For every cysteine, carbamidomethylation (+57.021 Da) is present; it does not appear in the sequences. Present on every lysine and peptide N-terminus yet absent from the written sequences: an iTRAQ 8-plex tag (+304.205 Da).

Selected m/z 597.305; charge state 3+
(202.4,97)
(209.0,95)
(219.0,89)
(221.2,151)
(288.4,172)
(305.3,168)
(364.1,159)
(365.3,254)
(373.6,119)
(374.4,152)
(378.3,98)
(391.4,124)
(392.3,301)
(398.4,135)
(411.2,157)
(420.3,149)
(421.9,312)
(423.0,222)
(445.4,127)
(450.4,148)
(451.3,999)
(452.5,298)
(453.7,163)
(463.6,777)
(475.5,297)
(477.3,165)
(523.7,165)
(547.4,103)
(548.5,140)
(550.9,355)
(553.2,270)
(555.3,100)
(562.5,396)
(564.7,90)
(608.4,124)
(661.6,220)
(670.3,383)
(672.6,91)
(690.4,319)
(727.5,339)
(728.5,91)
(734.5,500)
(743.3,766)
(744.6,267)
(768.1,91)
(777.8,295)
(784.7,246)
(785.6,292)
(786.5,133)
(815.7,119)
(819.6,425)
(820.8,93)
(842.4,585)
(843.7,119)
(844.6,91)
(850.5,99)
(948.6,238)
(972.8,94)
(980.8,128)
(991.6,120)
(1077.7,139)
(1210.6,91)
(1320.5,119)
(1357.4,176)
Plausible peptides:
1) SALNEEDM[Oxidation]EK | confident, 99%
Formula: C60[13C]14H124N18[15N]2O28S; Intensity explained: 45%; Backbone bonds with an ion: 8 of 9; Source protein: HEAT repeat containing 5B (Heatr5b, A0ABK0LGW6)
Peak labels: b(1) at 392.3; y(4)^2+ at 421.9; b(2)-H2O at 445.4; y(1) at 451.3; y(1) isotope at 452.5; b(2) at 463.6; a(3) at 548.5; y(6)^2+ at 550.9; y(2)-H2O at 562.5; b(9)-H2O^2+ at 661.6; b(9)^2+ at 670.3; b(4) at 690.4; y(3) at 727.5; y(3) isotope at 728.5; b(5) at 819.6; b(5) isotope at 820.8; y(4) at 842.4; b(6) at 948.6; b(8) at 1210.6

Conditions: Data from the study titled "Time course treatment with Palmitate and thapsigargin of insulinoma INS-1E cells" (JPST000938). Species sampled: Rattus rattus. The sample: material: INS-1E insulinoma cells; strain: INS-1E. Protease: trypsin. For these measurements the instrument was LTQ Orbitrap Velos and fragmentation was done by CID. The fragment scans are low resolution (about ±0.5 m/z).